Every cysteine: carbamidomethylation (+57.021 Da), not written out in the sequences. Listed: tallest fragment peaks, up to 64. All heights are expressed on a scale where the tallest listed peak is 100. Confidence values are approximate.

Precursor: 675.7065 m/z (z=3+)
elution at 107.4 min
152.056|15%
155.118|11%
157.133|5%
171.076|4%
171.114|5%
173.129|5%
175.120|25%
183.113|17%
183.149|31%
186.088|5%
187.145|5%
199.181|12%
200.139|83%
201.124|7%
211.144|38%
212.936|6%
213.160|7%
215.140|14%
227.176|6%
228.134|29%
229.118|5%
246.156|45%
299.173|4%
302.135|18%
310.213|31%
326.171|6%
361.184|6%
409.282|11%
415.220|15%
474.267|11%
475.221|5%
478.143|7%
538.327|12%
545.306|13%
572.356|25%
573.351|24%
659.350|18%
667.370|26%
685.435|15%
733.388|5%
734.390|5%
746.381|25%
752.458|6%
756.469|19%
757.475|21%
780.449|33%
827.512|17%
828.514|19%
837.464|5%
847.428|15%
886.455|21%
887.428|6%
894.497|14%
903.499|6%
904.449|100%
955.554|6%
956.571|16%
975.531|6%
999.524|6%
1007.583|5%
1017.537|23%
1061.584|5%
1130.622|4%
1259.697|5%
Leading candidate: NLPLVVEELLGTSNALDAR selected as M+1, 90%
Modified residues: none
Calculated mass: 2023.0950 Da
Explained intensity: 62%
Cleavages seen: 12 of 18
From protein: FRAS1-related extracellular matrix protein 2 (FREM2, Q5SZK8)
Position in protein: 185-203
Peak assignments: 175.120 y1, 246.156 y2, 361.184 y3, 474.267 y4, 545.306 y5, 659.350 y6, 746.381 y7, 847.428 y8, 904.449 y9, 1017.537 y10, 1130.622 y11, 228.134 b2, 894.497 b8, 1007.583 b9, 887.428 y9-NH3, 999.524 y10-H2O, 200.139 a2, 171.114 LG internal, 183.149 LP-CO internal, 186.088 NA internal, 199.181 LL-CO internal, 201.124 VE-CO internal, 211.144 LP internal, 213.160 LV internal, 227.176 LL internal, 229.118 VE internal, 299.173 NAL internal, 310.213 PLV internal, 409.282 PLVV internal, 538.327 PLVVE internal, 667.370 PLVVEE internal

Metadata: Source organism: Homo sapiens. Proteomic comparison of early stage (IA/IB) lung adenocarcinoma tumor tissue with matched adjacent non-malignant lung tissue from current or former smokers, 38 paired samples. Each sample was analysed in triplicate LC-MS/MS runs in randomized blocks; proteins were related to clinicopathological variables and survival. Conditions of this sample: material: lung tissue; clinical group: lung adenocarcinoma tumor; method: nanoLC-MS/MS, Q Exactive Plus, data-dependent, label-free. Cleavage enzyme: trypsin. Fragmentation type: HCD.